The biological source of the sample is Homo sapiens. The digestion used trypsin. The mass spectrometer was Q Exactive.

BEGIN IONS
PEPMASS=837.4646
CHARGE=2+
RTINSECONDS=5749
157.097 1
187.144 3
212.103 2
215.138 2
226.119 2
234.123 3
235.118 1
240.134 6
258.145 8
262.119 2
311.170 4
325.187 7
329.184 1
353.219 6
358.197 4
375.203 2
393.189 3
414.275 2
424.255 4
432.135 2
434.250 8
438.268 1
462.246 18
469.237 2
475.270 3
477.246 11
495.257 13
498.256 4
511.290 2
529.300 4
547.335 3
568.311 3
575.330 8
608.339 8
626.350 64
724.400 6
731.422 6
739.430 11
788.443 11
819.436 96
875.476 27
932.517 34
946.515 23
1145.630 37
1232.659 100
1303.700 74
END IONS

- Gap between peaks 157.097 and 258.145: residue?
  A difference of 101.048 is observed; it matches threonine (T), residue mass 101.048.

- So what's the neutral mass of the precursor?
  It is 1672.915 Da, since (m/z − 1.00728) × 2 gives that value.

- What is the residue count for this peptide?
  The peptide is 17 residues long.

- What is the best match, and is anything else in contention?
  #1 GVTIASGGVLPNIHPEL 0.99

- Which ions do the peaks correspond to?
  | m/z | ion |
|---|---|
| 157.097 | b2 |
| 187.144 | internal TI-CO |
| 212.103 | internal PN |
| 215.138 | internal TI |
| 235.118 | internal HP |
| 240.134 | b3-H2O |
| 258.145 | b3 |
| 325.187 | internal LPN |
| 329.184 | internal IASG |
| 353.219 | b4-H2O |
| 358.197 | y3 |
| 424.255 | b5-H2O |
| 438.268 | internal LPNI |
| 462.246 | internal PNIH |
| 477.246 | y4-H2O |
| 495.257 | y4 |
| 511.290 | b6-H2O |
| 529.300 | b6 |
| 568.311 | b7-H2O |
| 608.339 | y5 |
| 724.400 | b9-H2O |
| 819.436 | y7 |
| 932.517 | y8 |
| 1145.630 | y11 |
| 1232.659 | y12 |
| 1303.700 | y13 |

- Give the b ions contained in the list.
  b2, b3 and b6.

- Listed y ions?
  y3, y4, y5, y7, y8, y11, y12 and y13.

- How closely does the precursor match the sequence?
  m/z (calc) = 837.4647; error = -0.1 ppm.

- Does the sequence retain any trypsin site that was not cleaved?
  None present.